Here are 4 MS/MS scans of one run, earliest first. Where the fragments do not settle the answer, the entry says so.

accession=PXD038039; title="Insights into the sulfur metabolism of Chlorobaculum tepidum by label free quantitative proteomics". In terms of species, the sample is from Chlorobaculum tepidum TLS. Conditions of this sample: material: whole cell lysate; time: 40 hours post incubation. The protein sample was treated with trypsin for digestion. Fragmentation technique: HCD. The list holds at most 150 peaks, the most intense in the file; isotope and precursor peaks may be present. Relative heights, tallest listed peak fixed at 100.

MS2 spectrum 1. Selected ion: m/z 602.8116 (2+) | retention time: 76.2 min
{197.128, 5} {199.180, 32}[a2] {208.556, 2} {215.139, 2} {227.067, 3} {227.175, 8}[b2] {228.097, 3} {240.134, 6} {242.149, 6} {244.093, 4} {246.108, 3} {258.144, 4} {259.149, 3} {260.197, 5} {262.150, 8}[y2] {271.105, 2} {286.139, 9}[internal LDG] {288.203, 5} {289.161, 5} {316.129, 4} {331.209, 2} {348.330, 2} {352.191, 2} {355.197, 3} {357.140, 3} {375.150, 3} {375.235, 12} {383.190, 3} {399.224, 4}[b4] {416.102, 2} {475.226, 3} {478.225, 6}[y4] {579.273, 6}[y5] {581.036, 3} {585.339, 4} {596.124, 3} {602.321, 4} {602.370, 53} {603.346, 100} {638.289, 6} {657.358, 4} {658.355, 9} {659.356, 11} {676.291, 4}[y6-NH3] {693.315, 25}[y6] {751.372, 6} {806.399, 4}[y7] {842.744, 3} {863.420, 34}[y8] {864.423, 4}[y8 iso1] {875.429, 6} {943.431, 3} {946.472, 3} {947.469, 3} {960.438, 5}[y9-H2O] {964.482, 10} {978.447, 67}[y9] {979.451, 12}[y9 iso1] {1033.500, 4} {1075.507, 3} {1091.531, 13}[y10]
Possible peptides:
- ILDGLNTSESR [almost certain, 99%]
Mods: none
Bond coverage: 8 of 10
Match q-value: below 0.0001
Likely interfering peptide: LQNVLYADNR (2+, m/z 603.32): 242.149 [b2], 289.161 [y2], 475.226 [y4], 638.289 [y5], 751.372 [y6], 964.482 [y8]

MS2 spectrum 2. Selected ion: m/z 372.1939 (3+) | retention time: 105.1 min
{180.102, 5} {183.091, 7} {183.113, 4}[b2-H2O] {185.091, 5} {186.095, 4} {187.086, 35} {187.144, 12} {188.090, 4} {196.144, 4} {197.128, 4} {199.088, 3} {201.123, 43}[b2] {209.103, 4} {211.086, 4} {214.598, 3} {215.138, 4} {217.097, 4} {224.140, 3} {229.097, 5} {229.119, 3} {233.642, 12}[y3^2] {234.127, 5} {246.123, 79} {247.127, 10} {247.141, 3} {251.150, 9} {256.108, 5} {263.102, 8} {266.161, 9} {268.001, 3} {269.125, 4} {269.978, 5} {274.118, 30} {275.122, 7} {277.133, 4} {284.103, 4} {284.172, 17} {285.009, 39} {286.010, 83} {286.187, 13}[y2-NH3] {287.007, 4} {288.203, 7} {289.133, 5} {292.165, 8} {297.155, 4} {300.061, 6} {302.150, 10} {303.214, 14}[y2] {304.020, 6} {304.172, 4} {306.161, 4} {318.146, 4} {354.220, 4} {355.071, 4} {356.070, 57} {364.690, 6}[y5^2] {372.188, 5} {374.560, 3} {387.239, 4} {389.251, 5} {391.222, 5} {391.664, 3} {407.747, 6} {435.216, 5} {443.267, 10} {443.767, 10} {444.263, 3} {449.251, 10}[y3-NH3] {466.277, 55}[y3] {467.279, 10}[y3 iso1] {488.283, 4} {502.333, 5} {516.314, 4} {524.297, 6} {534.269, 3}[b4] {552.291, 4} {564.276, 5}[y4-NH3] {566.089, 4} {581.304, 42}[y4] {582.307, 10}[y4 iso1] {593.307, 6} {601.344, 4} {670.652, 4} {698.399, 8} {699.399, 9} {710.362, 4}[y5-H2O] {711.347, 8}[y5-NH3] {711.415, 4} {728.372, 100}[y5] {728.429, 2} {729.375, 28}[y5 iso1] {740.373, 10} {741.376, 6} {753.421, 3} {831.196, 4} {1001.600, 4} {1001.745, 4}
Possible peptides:
- LSWFDYKR [almost certain, 99%]
Mods: none
Bond coverage: 5 of 7
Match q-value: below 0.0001

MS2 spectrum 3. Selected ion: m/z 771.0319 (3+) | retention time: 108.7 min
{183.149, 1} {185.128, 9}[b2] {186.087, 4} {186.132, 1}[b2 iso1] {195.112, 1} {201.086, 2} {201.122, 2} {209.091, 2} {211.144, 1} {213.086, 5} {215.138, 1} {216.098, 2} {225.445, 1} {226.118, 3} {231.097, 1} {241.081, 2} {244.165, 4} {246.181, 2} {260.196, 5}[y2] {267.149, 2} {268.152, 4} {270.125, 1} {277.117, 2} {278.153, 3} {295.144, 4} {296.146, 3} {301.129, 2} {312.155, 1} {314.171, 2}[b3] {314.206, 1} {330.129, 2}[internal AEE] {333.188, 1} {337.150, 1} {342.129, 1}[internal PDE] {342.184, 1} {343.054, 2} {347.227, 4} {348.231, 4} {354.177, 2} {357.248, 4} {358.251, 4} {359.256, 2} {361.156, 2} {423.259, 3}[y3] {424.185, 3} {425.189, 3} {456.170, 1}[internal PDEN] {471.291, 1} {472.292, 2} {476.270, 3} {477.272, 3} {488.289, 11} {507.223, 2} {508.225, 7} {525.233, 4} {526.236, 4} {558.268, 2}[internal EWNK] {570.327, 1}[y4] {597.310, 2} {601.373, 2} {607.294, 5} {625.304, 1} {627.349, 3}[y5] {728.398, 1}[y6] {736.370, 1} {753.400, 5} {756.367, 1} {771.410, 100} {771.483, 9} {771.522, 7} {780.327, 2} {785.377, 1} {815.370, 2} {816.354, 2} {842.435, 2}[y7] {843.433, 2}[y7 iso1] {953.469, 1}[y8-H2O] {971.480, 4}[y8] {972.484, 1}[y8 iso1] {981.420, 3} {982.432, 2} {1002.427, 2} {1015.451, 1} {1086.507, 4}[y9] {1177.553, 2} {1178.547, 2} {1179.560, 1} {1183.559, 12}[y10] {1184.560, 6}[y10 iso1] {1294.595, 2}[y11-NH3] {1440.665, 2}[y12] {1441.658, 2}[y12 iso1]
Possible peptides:
- LAEEWNKEQPDENTGFYLK [almost certain, 99%]
Mods: none
Bond coverage: 12 of 18
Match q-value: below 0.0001

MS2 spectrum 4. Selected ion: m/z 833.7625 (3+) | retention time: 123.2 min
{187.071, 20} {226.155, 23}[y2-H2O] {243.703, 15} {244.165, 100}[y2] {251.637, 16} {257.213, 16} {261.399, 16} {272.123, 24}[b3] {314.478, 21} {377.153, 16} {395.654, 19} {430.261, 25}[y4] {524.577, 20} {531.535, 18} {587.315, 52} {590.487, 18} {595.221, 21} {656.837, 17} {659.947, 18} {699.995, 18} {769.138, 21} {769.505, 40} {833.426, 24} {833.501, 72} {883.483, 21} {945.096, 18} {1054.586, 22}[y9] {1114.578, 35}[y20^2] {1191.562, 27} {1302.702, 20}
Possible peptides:
- GVDASQIISLM[+15.9949]GQEPERIESVPK [about even, 60%]